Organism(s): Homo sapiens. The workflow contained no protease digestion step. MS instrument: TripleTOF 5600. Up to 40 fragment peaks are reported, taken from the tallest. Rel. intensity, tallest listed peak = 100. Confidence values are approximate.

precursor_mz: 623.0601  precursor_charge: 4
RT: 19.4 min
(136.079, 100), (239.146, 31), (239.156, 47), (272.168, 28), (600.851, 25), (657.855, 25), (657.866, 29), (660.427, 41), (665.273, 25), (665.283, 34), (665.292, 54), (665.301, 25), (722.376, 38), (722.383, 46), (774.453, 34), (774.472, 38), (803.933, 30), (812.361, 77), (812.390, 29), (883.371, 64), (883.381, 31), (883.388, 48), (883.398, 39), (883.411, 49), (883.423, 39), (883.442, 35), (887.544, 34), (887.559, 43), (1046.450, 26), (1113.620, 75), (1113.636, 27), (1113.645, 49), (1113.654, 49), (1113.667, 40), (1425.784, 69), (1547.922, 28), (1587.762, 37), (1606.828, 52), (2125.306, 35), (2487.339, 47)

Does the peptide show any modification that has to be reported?
No.

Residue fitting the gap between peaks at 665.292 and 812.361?
It works out to 147.069, which fits phenylalanine (F) (residue mass 147.068).

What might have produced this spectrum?
PAHTEEFAYENSPELNPRLFK
Confidence: 99%
Other possibilities: -

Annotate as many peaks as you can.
{"600.851": "y10(2+)", "657.866": "y11(2+)", "660.427": "y5", "665.292": "b6", "722.383": "y12(2+)", "774.453": "y6", "803.933": "y13(2+)", "812.361": "b7", "883.398": "b8", "887.544": "y7", "1046.450": "b9", "1113.645": "y9", "1425.784": "y12-18", "1606.828": "y13"}

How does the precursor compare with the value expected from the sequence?
By calculation the m/z is 623.0578, which means an error of +3.6 ppm.

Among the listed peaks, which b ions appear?
b6, b7, b8 and b9.

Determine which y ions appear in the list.
y5, y6, y7, y9, y10, y11, y12 and y13.